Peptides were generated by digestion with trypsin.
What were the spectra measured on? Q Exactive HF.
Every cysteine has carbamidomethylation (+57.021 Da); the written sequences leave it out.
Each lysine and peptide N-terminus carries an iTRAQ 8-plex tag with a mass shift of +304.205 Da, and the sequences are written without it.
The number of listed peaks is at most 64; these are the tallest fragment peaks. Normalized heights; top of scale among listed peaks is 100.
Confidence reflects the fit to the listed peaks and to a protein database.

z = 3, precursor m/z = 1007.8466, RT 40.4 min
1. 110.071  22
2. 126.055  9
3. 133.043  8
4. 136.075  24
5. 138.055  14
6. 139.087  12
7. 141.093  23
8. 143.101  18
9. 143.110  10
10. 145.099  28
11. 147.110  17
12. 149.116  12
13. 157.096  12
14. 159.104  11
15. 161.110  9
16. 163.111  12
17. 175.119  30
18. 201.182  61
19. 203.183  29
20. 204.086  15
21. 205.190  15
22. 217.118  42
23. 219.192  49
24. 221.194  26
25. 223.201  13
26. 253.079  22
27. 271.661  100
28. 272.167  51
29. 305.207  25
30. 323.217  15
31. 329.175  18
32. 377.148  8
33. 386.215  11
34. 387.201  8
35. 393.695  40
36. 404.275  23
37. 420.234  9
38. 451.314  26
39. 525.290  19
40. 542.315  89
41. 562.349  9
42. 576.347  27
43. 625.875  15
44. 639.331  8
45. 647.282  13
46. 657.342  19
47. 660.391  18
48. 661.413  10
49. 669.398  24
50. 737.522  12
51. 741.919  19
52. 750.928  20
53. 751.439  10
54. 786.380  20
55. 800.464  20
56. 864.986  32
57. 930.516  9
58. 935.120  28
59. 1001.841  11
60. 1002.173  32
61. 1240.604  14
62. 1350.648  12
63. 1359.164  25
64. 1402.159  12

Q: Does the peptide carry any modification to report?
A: Yes. Modification list: deamidation on N16.

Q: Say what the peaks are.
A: y1 +R (175.119), y4 +NRP (542.315), y4²⁺ (271.661), y5 +N(+0.98) (657.342), y5²⁺ (329.175), y6 +E (786.380), y6²⁺ (393.695), y10²⁺ (647.282), b5²⁺ (576.347), b6²⁺ +V (625.875), b7²⁺ +S (669.398), b8²⁺ +Y (750.928), b9²⁺ +V (800.464), b10²⁺ +E (864.986), b16²⁺ (1240.604), y4-NH3 (525.290), b7-H2O²⁺ (660.391), b8-H2O²⁺ (741.919), prec-H2O³⁺ (1001.841), prec-NH3³⁺ (1002.173), internal VG (157.096), immonium Y (136.075)

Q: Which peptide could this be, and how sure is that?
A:
1. KEVGEVSYVEMFNDEN(+0.98)NRPR (0.99)